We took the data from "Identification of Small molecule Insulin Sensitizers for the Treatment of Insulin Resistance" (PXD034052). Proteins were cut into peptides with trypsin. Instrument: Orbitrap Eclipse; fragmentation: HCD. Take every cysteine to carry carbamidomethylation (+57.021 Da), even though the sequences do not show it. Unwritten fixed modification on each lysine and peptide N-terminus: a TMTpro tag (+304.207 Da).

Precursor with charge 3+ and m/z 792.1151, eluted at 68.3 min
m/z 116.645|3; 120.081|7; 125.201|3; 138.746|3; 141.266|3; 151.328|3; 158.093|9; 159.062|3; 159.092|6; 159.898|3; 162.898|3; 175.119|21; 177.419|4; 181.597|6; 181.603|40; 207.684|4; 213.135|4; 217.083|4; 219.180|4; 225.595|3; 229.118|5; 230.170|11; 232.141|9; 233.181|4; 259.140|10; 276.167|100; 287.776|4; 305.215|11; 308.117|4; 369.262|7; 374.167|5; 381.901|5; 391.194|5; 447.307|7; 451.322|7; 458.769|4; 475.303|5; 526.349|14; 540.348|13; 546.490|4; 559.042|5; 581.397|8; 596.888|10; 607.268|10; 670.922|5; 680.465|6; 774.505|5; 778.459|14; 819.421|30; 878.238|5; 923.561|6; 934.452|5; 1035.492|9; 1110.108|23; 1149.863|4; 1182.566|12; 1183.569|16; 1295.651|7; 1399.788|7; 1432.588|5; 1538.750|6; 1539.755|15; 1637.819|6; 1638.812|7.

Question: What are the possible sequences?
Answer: KVGWIFTDLVSEDTR - confident

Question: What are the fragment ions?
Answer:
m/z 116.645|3 n/a; 120.081|7 imm(F); 125.201|3 n/a; 138.746|3 n/a; 141.266|3 n/a; 151.328|3 n/a; 158.093|9 y1-NH3; 159.062|3 n/a; 159.092|6 imm(W); 159.898|3 n/a; 162.898|3 n/a; 175.119|21 y1; 177.419|4 n/a; 181.597|6 n/a; 181.603|40 n/a; 207.684|4 n/a; 213.135|4 n/a; 217.083|4 internal TD; 219.180|4 n/a; 225.595|3 n/a; 229.118|5 internal DL; 230.170|11 n/a; 232.141|9 n/a; 233.181|4 n/a; 259.140|10 y2-NH3; 276.167|100 y2; 287.776|4 n/a; 305.215|11 whole tag; 308.117|4 n/a; 369.262|7 b1^2; 374.167|5 y3-NH3; 381.901|5 n/a; 391.194|5 y3; 447.307|7 b3^2; 451.322|7 n/a; 458.769|4 n/a; 475.303|5 n/a; 526.349|14 n/a; 540.348|13 b4^2; 546.490|4 n/a; 559.042|5 n/a; 581.397|8 n/a; 596.888|10 b5^2; 607.268|10 y5; 670.922|5 n/a; 680.465|6 n/a; 774.505|5 n/a; 778.459|14 b8^2; 819.421|30 y7; 878.238|5 n/a; 923.561|6 n/a; 934.452|5 y8; 1035.492|9 y9; 1110.108|23 n/a; 1149.863|4 n/a; 1182.566|12 y10; 1183.569|16 y10 iso1; 1295.651|7 y11; 1399.788|7 n/a; 1432.588|5 n/a; 1538.750|6 y13; 1539.755|15 n/a; 1637.819|6 y14; 1638.812|7 y14 iso1.

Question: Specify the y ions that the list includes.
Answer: y1, y2, y3, y5, y7, y8, y9, y10, y11, y13 and y14.

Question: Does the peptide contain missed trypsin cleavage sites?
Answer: Number missed: 1, directly after K1.

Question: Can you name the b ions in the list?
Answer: b1, b3, b4, b5 and b8.

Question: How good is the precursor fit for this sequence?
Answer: The error is +1.9 ppm relative to the theoretical m/z of 792.1136.